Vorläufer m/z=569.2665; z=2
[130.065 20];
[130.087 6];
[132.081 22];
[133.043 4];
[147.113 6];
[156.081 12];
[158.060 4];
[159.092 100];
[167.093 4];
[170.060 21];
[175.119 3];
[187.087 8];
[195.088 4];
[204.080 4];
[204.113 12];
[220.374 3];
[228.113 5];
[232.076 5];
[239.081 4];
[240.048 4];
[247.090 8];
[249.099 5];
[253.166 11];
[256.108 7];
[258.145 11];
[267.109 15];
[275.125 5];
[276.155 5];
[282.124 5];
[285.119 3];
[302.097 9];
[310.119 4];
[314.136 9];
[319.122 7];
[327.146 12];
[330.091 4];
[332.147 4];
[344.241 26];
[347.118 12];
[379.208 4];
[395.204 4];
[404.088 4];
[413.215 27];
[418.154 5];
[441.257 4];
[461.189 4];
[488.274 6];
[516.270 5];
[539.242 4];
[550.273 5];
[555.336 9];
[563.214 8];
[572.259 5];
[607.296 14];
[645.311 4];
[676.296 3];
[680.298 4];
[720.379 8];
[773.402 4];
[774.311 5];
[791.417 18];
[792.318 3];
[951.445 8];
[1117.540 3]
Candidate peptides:
* WC[+57.0215]AIGHHEK | 99%
PTMs: carbamidomethylation on C2; Elemental formula: C50H72N16O13S; Monoisotopic mass: 1136.5185 Da; Matched intensity: 51%; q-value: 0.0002; Order not shown by the fragments: none
Annotation:
- 147.113: y1 +K
- 276.155: y2 +E
- 413.215: y3 +H
- 550.273: y4 +H
- 607.296: y5 +G
- 720.379: y6 +I
- 791.417: y7 +A
- 951.445: y8 +C[+57.0215]
- 347.118: b2 +WC[+57.0215]
- 418.154: b3 +A
- 130.087: y1-NH3
- 258.145: y2-H2O
- 395.204: y3-H2O
- 773.402: y7-H2O
- 319.122: a2
- 167.093: int GH-CO
- 195.088: int GH
- 204.080: int C[+57.0215]A-CO
- 232.076: int C[+57.0215]A
- 249.099: int HE-H2O
- 267.109: int HE
- 275.125: int HH
- 332.147: int GHH
- 379.208: int AIGH
- 461.189: int GHHE
- 133.043: Imm-C(cam)
- 159.092: Imm-W

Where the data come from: Origin (species): Equus caballus. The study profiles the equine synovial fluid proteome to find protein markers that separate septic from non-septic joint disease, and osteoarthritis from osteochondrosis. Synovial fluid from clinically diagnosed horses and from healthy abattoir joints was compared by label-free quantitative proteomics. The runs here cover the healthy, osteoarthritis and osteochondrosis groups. Cleavage enzyme: trypsin. Data acquired on Q Exactive.